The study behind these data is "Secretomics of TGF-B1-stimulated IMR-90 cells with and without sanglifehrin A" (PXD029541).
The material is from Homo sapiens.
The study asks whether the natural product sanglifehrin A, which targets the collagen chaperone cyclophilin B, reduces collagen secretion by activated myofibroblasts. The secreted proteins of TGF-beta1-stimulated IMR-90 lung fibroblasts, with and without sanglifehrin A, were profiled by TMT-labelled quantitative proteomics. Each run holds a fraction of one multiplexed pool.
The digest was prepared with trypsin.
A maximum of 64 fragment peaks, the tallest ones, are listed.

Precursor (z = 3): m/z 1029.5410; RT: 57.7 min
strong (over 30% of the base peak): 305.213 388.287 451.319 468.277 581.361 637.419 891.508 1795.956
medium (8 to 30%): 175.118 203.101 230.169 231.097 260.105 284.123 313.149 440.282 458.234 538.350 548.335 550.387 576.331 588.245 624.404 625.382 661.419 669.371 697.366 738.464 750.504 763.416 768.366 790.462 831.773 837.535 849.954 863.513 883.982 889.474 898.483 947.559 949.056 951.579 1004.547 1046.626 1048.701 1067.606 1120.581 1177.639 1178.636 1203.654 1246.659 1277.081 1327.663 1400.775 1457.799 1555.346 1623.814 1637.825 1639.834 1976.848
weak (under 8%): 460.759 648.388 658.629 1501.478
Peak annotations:
ion	m/z
y1+	451.319
y2+	550.387
y3+	637.419
y4+	750.504
y5+	837.535
y6+	951.579
b2+	231.097
b5+	891.508
b8+	1203.654
y8-NH3+	1177.639
a2+	203.101
a5+	863.513
int(PSQ)	313.149
int(PSQM(+15.99)Q)	588.245
int(IDK(+304.21))	661.419
int(EIDK(+304.21))	790.462
tag ion	305.213
y8-NH3+ isotope	1178.636
Best candidate: TEIDK(+304.21)PSQM(+15.99)QVTDVQDNSISVK(+304.21)
Posterior probability: 90%
Elemental formula: C118[13C]14H222N30[15N]4O47S; Precursor error: -2.8 ppm; Share of listed intensity explained: 41%; Cleavages seen: 9 of 21; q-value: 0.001; From protein: Fibronectin (FN1, P02751); Protein positions: 1631-1652; Protein's organism: Homo sapiens; Neutral mass: 3085.601 Da; Order taken from the database: T1-E2, I3-K5, P6-Q8, M9-D16